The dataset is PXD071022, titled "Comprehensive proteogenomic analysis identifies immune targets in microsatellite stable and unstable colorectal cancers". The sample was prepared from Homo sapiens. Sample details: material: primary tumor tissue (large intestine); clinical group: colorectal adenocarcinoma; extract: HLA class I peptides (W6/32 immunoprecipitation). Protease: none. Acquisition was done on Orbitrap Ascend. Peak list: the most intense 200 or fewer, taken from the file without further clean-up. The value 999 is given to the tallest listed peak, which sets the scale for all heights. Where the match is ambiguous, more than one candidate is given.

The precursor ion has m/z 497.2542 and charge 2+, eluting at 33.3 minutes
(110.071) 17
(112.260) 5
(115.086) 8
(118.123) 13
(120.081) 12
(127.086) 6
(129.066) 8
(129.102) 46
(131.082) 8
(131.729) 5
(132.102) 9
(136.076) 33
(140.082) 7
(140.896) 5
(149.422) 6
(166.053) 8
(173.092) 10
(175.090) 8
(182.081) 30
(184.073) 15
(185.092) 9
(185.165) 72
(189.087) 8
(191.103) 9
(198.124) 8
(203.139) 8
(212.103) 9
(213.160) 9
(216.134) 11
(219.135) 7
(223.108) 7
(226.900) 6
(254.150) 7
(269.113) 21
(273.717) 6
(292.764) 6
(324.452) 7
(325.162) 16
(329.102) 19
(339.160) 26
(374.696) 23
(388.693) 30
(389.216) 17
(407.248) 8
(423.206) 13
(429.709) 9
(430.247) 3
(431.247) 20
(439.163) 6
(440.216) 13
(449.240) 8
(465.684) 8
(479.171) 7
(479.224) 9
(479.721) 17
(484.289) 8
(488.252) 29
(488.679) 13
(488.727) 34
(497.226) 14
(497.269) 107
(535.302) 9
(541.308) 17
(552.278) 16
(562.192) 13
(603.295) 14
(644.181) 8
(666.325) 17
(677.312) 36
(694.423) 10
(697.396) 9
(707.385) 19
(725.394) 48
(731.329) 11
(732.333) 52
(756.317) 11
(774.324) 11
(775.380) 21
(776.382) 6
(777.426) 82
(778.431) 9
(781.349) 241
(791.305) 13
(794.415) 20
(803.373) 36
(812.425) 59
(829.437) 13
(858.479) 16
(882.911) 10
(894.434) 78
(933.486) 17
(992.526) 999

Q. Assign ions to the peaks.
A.
y1	182.081
y2	269.113
y6	666.325
y7	781.349
y8	894.434
b2	213.160
b4	484.289
b5	541.308
b7	725.394
b8	812.425
b7-H2O	707.385
b8-H2O	794.415
a2	185.165
a7	697.396
parent-H2O(2+)	488.252
imm(Y)	136.076

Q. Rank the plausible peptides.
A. VIDRGPSSY (near certain, 99%)

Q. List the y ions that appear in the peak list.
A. y1, y2, y6, y7 and y8.

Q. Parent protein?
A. NAD kinase (NADK, O95544), residues 287 to 295.